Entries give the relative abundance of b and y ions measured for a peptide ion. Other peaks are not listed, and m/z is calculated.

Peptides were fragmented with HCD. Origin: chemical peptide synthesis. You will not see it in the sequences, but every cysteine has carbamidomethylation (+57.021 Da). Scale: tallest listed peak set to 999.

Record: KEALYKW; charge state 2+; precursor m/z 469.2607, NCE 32
205.097 999 y1
258.145 233 b2
303.168 33 b5++
329.182 133 b3
333.192 866 y2
442.266 400 b4
496.255 366 y3
605.329 632 b5
609.340 100 y4
680.377 466 y5
733.424 500 b6
809.419 433 y6

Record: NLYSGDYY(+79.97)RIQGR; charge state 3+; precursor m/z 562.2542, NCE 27
228.134 90 b2
232.140 10 y2
391.198 50 b3
518.242 60 y7++
575.756 20 y8++
604.266 130 y9++
647.782 470 y10++
729.314 999 y11++
785.856 30 y12++

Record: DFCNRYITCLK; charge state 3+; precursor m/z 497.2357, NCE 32
147.113 140 y1
260.197 120 y2
263.103 60 b2
347.142 20 b5++
420.228 90 y3
423.133 10 b3
477.266 40 y7++
521.275 260 y4
534.287 280 y8++
614.302 999 y9++
634.359 70 y5
687.836 50 y10++
797.423 30 y6
856.341 30 b6
969.425 30 b7

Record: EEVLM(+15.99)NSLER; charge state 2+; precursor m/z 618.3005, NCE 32
175.119 210 y1
259.092 779 b2
304.162 140 y2
358.161 220 b3
383.182 100 y6++
417.246 140 y3
439.724 230 y7++
471.245 30 b4
489.258 40 y8++
504.278 280 y4
618.321 999 y5
765.356 839 y6
878.440 569 y7
977.508 220 y8
1106.551 10 y9

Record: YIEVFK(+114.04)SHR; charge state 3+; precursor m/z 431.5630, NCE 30
175.119 380 y1
277.155 190 b2
312.178 260 y2
321.178 140 y4++
394.712 819 y5++
399.210 939 y3
406.197 60 b3
444.246 480 y6++
491.256 60 b7++
508.767 579 y7++
565.309 300 y8++
641.348 679 y4
652.334 30 b5
788.416 999 y5
887.485 260 y6
981.504 10 b7
1016.527 80 y7

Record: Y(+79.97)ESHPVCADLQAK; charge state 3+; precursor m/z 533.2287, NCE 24
147.113 30 y1
218.150 60 y2
346.208 30 y3
373.080 240 b2
397.149 30 b6++
403.197 270 y7++
459.293 150 y4
477.165 160 b7++
501.258 180 y9++
512.683 20 b8++
569.787 90 y10++
570.197 30 b9++
574.320 360 y5
597.170 90 b4
613.303 999 y11++
645.357 539 y6
677.825 260 y12++
694.223 30 b5
793.292 320 b6
805.387 240 y7
953.322 40 b7
1001.508 240 y9

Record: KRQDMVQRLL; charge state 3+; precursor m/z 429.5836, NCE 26
132.102 130 y1
207.135 10 b3++
245.186 10 y2
264.648 360 b4++
265.176 10 y4++
285.203 10 b2
314.711 50 y5++
330.168 110 b5++
379.703 130 b6++
401.287 110 y3
413.262 10 b3
521.782 50 b8++
528.289 140 b4
529.346 999 y4
578.324 60 b9++
579.824 130 y9++
628.414 470 y5
758.398 30 b6
759.455 240 y6
874.482 20 y7

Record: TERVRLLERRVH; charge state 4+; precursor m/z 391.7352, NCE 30
156.077 176 y1
284.177 118 y4++
321.688 176 b5++
393.247 118 y9+++
405.241 59 y6++
437.265 999 b10+++
461.783 118 y7++
470.288 118 b11+++
499.293 235 b8++

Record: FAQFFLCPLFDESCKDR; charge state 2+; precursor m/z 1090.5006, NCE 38
175.119 360 y1
219.113 190 b2
290.146 60 y2
347.171 639 b3
418.241 60 y3
494.240 210 b4
578.271 50 y4
641.308 60 b5
665.304 270 y5
794.346 679 y6
909.373 220 y7
1056.442 200 y8
1169.526 60 y9
1266.578 999 y10
1426.609 350 y11
1539.693 170 y12
1686.761 50 y13

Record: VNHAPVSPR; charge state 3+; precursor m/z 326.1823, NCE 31
136.589 40 y2++
175.119 539 y1
176.092 20 b3++
180.106 20 y3++
211.611 40 b4++
214.119 10 b2
260.137 80 b5++
272.172 500 y2
278.166 50 y5++
351.178 430 b3
359.204 999 y3
382.214 50 y7++
422.215 529 b4
439.236 30 y8++
458.272 280 y4
519.267 80 b5
555.325 649 y5
618.336 20 b6
626.362 300 y6